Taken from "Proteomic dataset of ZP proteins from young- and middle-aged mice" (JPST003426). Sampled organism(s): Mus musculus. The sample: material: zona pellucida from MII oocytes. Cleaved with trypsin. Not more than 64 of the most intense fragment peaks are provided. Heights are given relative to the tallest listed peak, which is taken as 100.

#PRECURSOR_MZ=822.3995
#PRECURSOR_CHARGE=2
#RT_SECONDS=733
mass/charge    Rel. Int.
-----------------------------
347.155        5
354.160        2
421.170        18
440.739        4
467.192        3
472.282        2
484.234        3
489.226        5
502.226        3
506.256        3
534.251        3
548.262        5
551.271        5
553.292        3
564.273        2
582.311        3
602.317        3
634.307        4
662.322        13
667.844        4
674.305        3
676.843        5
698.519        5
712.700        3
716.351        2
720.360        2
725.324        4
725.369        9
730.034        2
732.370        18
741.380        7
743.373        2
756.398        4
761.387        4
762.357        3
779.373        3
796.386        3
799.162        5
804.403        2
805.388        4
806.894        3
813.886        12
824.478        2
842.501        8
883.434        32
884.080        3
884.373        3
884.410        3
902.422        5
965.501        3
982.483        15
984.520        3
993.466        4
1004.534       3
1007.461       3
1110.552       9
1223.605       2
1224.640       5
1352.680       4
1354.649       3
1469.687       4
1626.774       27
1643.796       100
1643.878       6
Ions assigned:
| m/z | ion |
|---|---|
| 484.234 | y4 |
| 725.369 | y6 +QL |
| 796.386 | y7 +A |
| 883.434 | y8 +S |
| 982.483 | y9 +V |
| 1110.552 | y10 +Q |
| 1352.680 | y12 +EL |
| 676.843 | y12 2+ |
| 421.170 | b3 +YQE |
| 534.251 | b4 +L |
| 662.322 | b5 +Q |
| 761.387 | b6 +V |
| 1354.649 | b12 |
| 1469.687 | b13 +D |
| 467.192 | y4-NH3 |
| 779.373 | y7-NH3 |
| 667.844 | y12-H2O 2+ |
| 732.370 | y13-NH3 2+ |
| 743.373 | b6-H2O |
| 902.422 | b8-NH3 |
| 506.256 | a4 |
| 813.886 | precursor-NH3 2+ |
| 1643.796 | precursor |
Top hit: YQELQVSAQLHGDR (confidence 99%)
Elemental formula: C70H110N22O24
Monoisotopic mass: 1642.8063 Da
Precursor error: -13.3 ppm
Share of listed intensity explained: 62%
Neutral mass: 1642.784 Da
Residues whose order the peaks leave open: Y1-Q2, Q9-L10, H11-G12